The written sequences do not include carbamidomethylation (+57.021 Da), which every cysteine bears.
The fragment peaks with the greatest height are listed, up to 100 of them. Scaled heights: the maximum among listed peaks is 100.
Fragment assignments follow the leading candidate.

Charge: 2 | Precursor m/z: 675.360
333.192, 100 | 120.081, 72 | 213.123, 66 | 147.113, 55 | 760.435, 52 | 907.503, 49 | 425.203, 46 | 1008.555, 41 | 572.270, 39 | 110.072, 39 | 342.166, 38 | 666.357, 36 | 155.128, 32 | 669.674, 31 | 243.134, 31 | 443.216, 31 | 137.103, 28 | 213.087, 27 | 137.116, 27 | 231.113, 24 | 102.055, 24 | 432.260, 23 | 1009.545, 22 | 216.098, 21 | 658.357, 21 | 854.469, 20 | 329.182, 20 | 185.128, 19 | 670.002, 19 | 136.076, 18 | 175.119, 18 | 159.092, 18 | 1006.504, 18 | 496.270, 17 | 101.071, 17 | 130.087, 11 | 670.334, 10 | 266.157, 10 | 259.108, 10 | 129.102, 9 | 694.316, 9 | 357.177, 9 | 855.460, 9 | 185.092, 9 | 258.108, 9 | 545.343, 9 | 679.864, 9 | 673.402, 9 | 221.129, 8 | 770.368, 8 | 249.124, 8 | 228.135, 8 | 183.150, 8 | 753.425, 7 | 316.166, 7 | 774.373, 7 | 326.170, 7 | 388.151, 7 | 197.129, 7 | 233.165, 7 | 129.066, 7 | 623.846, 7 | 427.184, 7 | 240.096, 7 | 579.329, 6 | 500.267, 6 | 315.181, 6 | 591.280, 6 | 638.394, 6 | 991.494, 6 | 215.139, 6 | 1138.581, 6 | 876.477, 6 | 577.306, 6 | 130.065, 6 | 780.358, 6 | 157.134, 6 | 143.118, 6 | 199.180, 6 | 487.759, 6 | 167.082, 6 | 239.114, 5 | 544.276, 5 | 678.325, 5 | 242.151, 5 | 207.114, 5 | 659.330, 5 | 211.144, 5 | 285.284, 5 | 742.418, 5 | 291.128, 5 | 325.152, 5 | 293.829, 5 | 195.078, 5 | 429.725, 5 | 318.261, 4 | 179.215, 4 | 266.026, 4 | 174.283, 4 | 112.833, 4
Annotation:
| m/z | ion |
|---|---|
| 147.113 | y1 |
| 333.192 | y2 |
| 432.260 | y3 |
| 545.343 | y4 |
| 673.402 | y5 |
| 760.435 | y6 |
| 907.503 | y7 |
| 1008.555 | y8 |
| 213.123 | b2 |
| 342.166 | b3 |
| 443.216 | b4 |
| 129.102 | y1-H2O |
| 130.087 | y1-NH3 |
| 315.181 | y2-H2O |
| 316.166 | y2-NH3 |
| 742.418 | y6-H2O |
| 496.270 | y8-NH3²⁺ |
| 425.203 | b4-H2O |
| 572.270 | b5-H2O |
| 185.128 | a2 |
| 666.357 | precursor-H2O²⁺ |
| 215.139 | LE-CO internal |
| 216.098 | SQ internal |
| 221.129 | TF-CO internal |
| 231.113 | TF-H2O internal |
| 242.151 | QL internal |
| 243.134 | LE internal |
| 249.124 | TF internal |
| 329.182 | SQL internal |
| 101.071 | imm(Q) |
| 102.055 | imm(E) |
| 120.081 | imm(F) |
| 159.092 | imm(W) |
Best candidate: [Acetyl]-GLETFSQLVWK
Reliability: high
Also possible: none close
PTMs: acetylation on the N-terminus
Molecular formula: C64H96N14O18
Calculated mass: 1348.7027 Da
Share of listed intensity explained: 58%
Cleavages seen: 9 of 10
Protein match: Beta-hexosaminidase subunit alpha (HEXA, P06865)
Organism: Homo sapiens
Neutral mass: 1348.705 Da

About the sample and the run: Species sampled: Homo sapiens. Sample conditions: material: prostate tissue, formalin-fixed paraffin-embedded; method: Super-SILAC spike-in standard, SAX fractionation, Q Exactive; extract: whole cell protein extract, FASP digest. Cleavage enzyme: trypsin. Fragmentation method: HCD.